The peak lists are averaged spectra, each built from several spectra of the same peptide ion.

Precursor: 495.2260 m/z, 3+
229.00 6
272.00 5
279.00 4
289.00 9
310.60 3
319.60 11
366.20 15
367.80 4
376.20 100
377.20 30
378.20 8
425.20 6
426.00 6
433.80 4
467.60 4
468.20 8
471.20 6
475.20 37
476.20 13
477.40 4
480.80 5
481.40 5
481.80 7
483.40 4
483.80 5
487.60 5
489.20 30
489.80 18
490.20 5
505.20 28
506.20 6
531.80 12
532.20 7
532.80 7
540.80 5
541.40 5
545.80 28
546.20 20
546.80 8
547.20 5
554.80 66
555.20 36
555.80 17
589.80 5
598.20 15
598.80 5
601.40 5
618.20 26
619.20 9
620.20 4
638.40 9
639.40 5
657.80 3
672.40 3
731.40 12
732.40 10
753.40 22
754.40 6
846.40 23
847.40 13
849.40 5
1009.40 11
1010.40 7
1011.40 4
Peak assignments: 289.00 is y2, 319.60 is y5++, 366.20 is b6++, 376.20 is y3, 433.80 is y7++, 475.20 is y4, 476.20 is y4 13C, 489.20 is prec-H2O+++, 505.20 is b8++, 545.80 is b9-H2O++, 554.80 is b9++, 598.20 is b10++, 618.20 is b5, 619.20 is b5 13C, 638.40 is y5, 731.40 is b6, 753.40 is y6, 754.40 is y6 13C, 846.40 is b7, 847.40 is b7 13C, 1009.40 is b8, 1010.40 is b8 13C
Sequence: QGDWMIDYVSNR
P(correct): 0.99
Lower-ranked matches: n/a
Modifications: none
Stretches of unproven order: Q1-M5, N11-R12

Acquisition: Organism(s): Danio rerio. Dissociation method: CID. The fragment scans are low resolution (about ±0.5 m/z).